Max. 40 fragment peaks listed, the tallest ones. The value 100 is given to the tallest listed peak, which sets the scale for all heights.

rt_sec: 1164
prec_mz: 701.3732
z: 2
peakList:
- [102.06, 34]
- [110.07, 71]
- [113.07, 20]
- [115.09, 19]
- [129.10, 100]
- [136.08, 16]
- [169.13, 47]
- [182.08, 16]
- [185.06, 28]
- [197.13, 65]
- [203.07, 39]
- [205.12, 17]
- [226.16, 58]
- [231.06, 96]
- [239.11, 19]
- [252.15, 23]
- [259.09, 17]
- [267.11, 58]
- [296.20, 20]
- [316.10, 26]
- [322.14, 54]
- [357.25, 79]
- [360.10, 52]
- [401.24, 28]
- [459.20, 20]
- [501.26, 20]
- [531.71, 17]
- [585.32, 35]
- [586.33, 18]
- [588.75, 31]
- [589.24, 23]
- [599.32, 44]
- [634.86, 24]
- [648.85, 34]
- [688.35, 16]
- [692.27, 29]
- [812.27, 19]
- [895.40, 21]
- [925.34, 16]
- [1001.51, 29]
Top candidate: HEKYDKSLPVVS - 90%
Modifications: none
Formula: C63H100N16O20
Calculated mass: 1400.7300 Da
Bond coverage: 4 of 11
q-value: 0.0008
Precursor neutral mass: 1400.732 Da
Annotated peaks: 205.12 is y2 | 401.24 is y4 | 267.11 is b2 | 1001.51 is b8 | 501.26 is b8^2+ | 599.32 is b10^2+ | 648.85 is b11^2+ | 239.11 is a2 | 296.20 is int PVV | 102.06 is immonium E | 110.07 is immonium H | 136.08 is immonium Y

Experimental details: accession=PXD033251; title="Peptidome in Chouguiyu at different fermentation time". Species of origin: Siniperca chuatsi. Sample conditions: material: fermented fish (Chouguiyu); treatment: spontaneous fermentation; time: 8 days fermentation; extract: peptide extract (0.01 M HCl, ethanol deproteinised). No enzymatic digestion preceded the measurement of these peptides. Note that the data were acquired on Q Exactive HF with HCD fragmentation.